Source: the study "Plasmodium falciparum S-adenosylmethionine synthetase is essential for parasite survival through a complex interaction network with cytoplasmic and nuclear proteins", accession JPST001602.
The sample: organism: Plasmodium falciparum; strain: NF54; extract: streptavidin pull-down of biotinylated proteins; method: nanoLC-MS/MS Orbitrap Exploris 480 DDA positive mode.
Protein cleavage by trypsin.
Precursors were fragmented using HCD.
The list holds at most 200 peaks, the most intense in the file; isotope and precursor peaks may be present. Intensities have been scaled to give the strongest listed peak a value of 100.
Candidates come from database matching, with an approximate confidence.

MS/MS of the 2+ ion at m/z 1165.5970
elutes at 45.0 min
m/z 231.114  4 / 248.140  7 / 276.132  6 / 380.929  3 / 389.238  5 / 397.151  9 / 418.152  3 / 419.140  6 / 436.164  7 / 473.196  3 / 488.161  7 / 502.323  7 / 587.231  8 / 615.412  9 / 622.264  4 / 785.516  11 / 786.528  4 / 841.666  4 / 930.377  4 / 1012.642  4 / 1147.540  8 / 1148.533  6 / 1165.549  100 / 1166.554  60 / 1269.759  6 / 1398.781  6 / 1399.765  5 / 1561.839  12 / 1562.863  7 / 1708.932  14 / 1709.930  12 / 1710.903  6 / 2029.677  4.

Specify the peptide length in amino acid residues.
Number of residues: 19.

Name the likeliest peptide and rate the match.
QFC[+57.0215]SVFYEEQNLGILLLEK [0.99]

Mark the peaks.
  248.140 a2
  276.132 b2
  389.238 y3
  418.152 b3-H2O
  419.140 b3-NH3
  436.164 b3
  502.323 y4
  615.412 y5
  622.264 b5
  785.516 y7
  1012.642 y9
  1269.759 y11
  1398.781 y12
  1561.839 y13
  1708.932 y14
  1709.930 y14 M+1

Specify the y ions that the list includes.
y3, y4, y5, y7, y9, y11, y12, y13 and y14.

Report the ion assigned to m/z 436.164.
What appears at m/z 436.164 is b3, namely the first 3 residues (QFC), charge 1+.

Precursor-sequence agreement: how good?
+5.6 ppm, based on a calculated m/z of 1165.5905.